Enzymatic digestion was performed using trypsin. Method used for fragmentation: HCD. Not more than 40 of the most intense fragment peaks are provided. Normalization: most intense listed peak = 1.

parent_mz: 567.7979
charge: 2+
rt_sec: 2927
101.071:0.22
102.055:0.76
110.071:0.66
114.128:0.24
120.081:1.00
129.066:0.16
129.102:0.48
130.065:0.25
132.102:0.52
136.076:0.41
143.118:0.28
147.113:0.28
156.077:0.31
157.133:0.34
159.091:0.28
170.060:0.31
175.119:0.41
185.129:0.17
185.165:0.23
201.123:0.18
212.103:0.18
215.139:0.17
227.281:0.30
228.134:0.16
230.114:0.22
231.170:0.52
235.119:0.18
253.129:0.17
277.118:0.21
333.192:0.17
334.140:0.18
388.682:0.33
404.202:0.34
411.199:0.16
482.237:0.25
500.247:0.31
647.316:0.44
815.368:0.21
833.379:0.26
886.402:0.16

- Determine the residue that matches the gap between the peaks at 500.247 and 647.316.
  Here the gap is 147.069, a match for phenylalanine (F) with its residue mass of 147.068.

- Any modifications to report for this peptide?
  No modifications to list.

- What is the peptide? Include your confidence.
  TQGAAAFEGAVI (good)

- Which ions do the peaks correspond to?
  y1 = 132.10 | y2 = 231.17 | b2 = 230.11 | b6 = 500.25 | b7 = 647.32 | b9 = 833.38 | b2-H2O = 212.10 | b5-H2O = 411.20 | b6-H2O = 482.24 | b9-H2O = 815.37 | b10-H2O = 886.40 | internal GAV = 228.13 | internal FEG = 334.14 | Q immonium = 101.07 | E immonium = 102.06 | F immonium = 120.08

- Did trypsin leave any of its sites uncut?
  None.

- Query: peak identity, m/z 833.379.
  m/z 833.379, ion b9, the first 9 residues (TQGAAAFEG), charge 1+.